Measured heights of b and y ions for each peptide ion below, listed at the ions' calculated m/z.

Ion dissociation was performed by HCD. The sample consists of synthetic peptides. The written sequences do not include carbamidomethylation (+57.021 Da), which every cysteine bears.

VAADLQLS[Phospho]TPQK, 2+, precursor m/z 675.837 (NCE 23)
- 147.113 19 y1
- 171.113 56 b2
- 242.150 33 b3
- 357.177 50 b4
- 372.224 69 y3
- 441.210 5 y7++
- 470.261 49 b5
- 473.272 32 y4
- 497.752 10 y8++
- 590.784 57 y10++
- 598.320 51 b6
- 626.303 47 y11++
- 640.270 100 y5
- 711.404 42 b7
- 753.354 47 y6
- 979.450 10 b9
- 994.497 39 y8
- 1109.524 40 y9
- 1180.561 44 y10
- 1204.561 6 b11
- 1251.598 9 y11

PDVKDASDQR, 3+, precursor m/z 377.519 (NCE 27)
- 175.119 7 y1
- 213.087 21 b2
- 220.629 2 b4++
- 253.122 3 y4++
- 278.142 15 b5++
- 303.178 100 y2
- 312.155 8 b3
- 313.661 11 b6++
- 357.177 2 b7++
- 410.201 34 y7++
- 414.690 11 b8++
- 418.204 19 y3
- 459.736 23 y8++
- 505.237 36 y4
- 517.249 47 y9++
- 555.277 4 b5
- 576.274 25 y5
- 691.301 47 y6
- 819.396 11 y7

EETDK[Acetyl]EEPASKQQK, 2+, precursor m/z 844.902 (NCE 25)
- 147.113 8 y1
- 259.092 7 b2
- 275.171 11 y2
- 403.230 12 y3
- 475.167 3 b4
- 531.325 8 y4
- 607.822 45 y10++
- 618.357 16 y5
- 645.273 17 b5
- 665.336 15 y11++
- 689.394 2 y6
- 715.860 71 y12++
- 771.850 13 b13++
- 774.315 22 b6
- 780.381 15 y13++
- 786.447 100 y7
- 903.358 37 b7
- 915.489 36 y8
- 1044.532 26 y9
- 1071.448 3 b9
- 1158.480 3 b10
- 1214.638 11 y10
- 1286.575 3 b11
- 1329.664 6 y11
- 1414.633 8 b12
- 1430.712 3 y12
- 1542.692 8 b13

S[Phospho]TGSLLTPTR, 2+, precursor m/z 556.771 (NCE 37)
- 175.119 33 y1
- 269.053 7 b2
- 276.167 3 y2
- 373.219 53 y3
- 474.267 71 y4
- 587.351 94 y5
- 700.435 39 y6
- 787.467 100 y7
- 844.489 33 y8
- 945.536 5 y9